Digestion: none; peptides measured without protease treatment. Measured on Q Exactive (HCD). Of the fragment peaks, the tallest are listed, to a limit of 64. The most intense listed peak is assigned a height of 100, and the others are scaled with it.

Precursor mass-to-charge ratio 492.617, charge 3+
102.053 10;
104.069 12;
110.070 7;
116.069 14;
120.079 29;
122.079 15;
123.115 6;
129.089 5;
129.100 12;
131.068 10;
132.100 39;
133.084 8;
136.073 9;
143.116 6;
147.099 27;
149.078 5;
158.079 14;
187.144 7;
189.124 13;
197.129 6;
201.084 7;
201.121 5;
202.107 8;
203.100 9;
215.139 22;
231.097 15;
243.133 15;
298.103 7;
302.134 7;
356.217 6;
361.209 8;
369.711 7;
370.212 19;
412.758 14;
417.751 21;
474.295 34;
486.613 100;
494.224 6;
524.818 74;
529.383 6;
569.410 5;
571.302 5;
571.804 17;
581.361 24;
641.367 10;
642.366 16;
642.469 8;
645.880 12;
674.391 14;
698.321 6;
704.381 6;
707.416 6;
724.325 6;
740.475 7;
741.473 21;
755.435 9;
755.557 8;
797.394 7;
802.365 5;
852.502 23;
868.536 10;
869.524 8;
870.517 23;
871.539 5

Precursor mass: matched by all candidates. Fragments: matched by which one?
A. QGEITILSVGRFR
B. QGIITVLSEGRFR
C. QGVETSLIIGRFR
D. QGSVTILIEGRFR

A fits best. A count of matched b and y ions gives 8 for A, 2 for B, 2 for C and 2 for D.

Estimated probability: 99%
Annotated peaks:
F immonium: 120.079
b3-17: 298.103
y6(2+): 361.209
y7(2+): 417.751
y8(2+): 474.295
prec-18(3+): 486.613
y9(2+): 524.818
y10(2+): 581.361
b12-18(2+): 642.366
y11(2+): 645.880
y12(2+): 674.391
y6-17: 704.381
b7: 755.435